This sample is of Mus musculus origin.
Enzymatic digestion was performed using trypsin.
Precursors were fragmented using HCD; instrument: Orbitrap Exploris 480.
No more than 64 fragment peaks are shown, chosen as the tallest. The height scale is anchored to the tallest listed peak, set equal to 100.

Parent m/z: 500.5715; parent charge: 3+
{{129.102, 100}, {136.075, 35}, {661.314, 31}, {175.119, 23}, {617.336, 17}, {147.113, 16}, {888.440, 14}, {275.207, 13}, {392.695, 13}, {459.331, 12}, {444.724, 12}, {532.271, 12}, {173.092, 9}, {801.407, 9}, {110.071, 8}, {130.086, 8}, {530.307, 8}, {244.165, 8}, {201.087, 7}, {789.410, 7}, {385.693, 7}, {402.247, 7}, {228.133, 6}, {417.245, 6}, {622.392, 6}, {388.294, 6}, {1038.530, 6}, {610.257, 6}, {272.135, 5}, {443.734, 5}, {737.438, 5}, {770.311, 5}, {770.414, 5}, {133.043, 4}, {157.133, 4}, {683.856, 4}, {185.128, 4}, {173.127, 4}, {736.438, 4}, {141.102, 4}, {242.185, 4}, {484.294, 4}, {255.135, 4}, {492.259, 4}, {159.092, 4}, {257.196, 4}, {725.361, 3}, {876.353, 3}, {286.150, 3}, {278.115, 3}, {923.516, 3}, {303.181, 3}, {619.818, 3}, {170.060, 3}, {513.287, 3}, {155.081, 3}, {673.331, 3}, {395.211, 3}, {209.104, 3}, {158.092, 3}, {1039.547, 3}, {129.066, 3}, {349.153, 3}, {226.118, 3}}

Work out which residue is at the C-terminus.
The residue is arginine (R).

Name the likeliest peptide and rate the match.
SNAHAEC[+57.0215]LSQVQR
ID confidence: firm
Not ruled out: nothing close

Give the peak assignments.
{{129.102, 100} [?], {136.075, 35} [?], {661.314, 31} [?], {175.119, 23} [y1], {617.336, 17} [y5], {147.113, 16} [?], {888.440, 14} [?], {275.207, 13} [?], {392.695, 13} [?], {459.331, 12} [?], {444.724, 12} [?], {532.271, 12} [?], {173.092, 9} [?], {801.407, 9} [?], {110.071, 8} [imm(H)], {130.086, 8} [?], {530.307, 8} [y4], {244.165, 8} [?], {201.087, 7} [?], {789.410, 7} [?], {385.693, 7} [?], {402.247, 7} [y3], {228.133, 6} [?], {417.245, 6} [?], {622.392, 6} [?], {388.294, 6} [?], {1038.530, 6} [?], {610.257, 6} [b6], {272.135, 5} [?], {443.734, 5} [?], {737.438, 5} [?], {770.311, 5} [?], {770.414, 5} [?], {133.043, 4} [imm(C(cam))], {157.133, 4} [?], {683.856, 4} [?], {185.128, 4} [?], {173.127, 4} [?], {736.438, 4} [?], {141.102, 4} [?], {242.185, 4} [?], {484.294, 4} [?], {255.135, 4} [?], {492.259, 4} [?], {159.092, 4} [?], {257.196, 4} [?], {725.361, 3} [?], {876.353, 3} [?], {286.150, 3} [y2-NH3], {278.115, 3} [?], {923.516, 3} [?], {303.181, 3} [y2], {619.818, 3} [?], {170.060, 3} [?], {513.287, 3} [?], {155.081, 3} [?], {673.331, 3} [?], {395.211, 3} [?], {209.104, 3} [?], {158.092, 3} [y1-NH3], {1039.547, 3} [?], {129.066, 3} [?], {349.153, 3} [?], {226.118, 3} [?]}
Further peaks fit a co-eluting peptide: MKAEDGENYAIKK (3+), giving 147.113 (y1); 275.207 (y2); 388.294 (y3); 459.331 (y4); 622.392 (y5); 736.438 (y6)